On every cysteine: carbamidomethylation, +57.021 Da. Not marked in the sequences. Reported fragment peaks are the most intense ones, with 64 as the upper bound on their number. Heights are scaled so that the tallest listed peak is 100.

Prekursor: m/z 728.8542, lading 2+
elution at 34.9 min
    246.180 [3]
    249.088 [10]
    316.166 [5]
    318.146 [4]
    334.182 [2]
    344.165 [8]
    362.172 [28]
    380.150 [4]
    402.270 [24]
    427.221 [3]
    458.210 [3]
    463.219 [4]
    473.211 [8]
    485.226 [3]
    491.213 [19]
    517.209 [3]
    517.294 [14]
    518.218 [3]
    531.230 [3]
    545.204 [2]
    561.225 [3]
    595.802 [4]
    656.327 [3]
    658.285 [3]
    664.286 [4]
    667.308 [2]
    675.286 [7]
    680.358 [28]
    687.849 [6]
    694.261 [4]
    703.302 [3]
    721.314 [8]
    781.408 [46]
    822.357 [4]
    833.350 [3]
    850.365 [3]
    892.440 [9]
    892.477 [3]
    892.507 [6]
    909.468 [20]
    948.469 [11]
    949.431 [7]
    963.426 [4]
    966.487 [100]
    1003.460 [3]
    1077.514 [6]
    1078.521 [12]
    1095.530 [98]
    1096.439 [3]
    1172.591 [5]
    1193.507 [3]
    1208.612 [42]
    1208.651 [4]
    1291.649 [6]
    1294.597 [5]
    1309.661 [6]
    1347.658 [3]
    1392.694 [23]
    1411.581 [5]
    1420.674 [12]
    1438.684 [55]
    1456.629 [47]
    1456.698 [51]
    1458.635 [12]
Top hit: M[Oxidation]TIEGQTYDGVVK
Confidence: 99%
Other candidates: none found
Molecular formula: C62H101N15O23S | Precursor mass error: +1.6 ppm | Residues whose order the peaks leave open: G10-V11, V12-K13
Fragment matches:
ion	m/z
y2	246.180
b2	249.088
a3	334.182
b3-H2O	344.165
b3	362.172
y4	402.270
a4	463.219
b4-H2O	473.211
b4	491.213
y5	517.294
y11-H2O(2+)	595.802
b6-H2O	658.285
y6	680.358
y7	781.408
y8-NH3	892.440
y8	909.468
y9-H2O	948.469
y9	966.487
y10-H2O	1077.514
y10	1095.530
b11-H2O	1193.507
y11	1208.612
y12-H2O	1291.649
y12	1309.661
parent	1456.698

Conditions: Protease used: trypsin. MS/MS acquired on timsTOF Pro.